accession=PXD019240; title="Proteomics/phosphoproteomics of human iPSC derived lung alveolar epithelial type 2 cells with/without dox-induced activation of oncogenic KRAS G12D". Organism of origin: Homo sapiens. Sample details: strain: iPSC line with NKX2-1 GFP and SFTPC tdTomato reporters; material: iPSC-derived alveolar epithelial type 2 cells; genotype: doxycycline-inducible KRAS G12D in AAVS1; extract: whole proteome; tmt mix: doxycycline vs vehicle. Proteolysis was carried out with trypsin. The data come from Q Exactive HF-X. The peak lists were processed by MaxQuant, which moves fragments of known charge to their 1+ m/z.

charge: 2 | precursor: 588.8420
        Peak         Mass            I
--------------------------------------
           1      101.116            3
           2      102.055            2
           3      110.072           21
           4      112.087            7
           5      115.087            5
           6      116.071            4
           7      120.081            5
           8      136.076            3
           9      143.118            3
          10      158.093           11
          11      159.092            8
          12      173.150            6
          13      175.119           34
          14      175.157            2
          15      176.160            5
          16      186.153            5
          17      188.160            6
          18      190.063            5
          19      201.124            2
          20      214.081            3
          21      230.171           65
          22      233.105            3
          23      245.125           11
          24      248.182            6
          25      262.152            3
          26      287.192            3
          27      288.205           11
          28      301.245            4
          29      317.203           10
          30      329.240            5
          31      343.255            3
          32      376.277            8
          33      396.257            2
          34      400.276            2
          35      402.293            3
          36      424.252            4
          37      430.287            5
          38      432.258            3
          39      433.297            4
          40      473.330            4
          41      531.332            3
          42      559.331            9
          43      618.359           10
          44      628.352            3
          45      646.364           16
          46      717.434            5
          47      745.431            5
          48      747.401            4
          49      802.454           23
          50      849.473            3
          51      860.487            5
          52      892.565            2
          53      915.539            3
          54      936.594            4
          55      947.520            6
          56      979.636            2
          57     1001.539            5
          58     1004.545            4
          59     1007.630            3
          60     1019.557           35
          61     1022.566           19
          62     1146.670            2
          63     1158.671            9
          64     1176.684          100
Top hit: [TMT6plex]-SLESVGISR (prob. 99%)
Mods: a TMT 6/10/11-plex tag on the N-terminus | Molecular formula: C47[13C]4H90N13[15N]O17 | Intensity explained: 59% | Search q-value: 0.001 | Protein: Phosphatidylinositol 4-phosphate 3-kinase C2 domain-containing subunit beta (PIK3C2B, O00750) | Order taken from the database: none
Ion assignments:
175.119  y1
262.152  y2
432.258  y4
531.332  y5
618.359  y6
747.401  y7
860.487  y8
317.203  b1
430.287  b2
559.331  b3
646.364  b4
745.431  b5
802.454  b6
915.539  b7
158.093  y1-17
245.125  y2-17
628.352  b4-18
402.293  a2
717.434  a5
1176.684  precursor
102.055  Imm-E
112.087  Imm-R-17
230.171  tag ion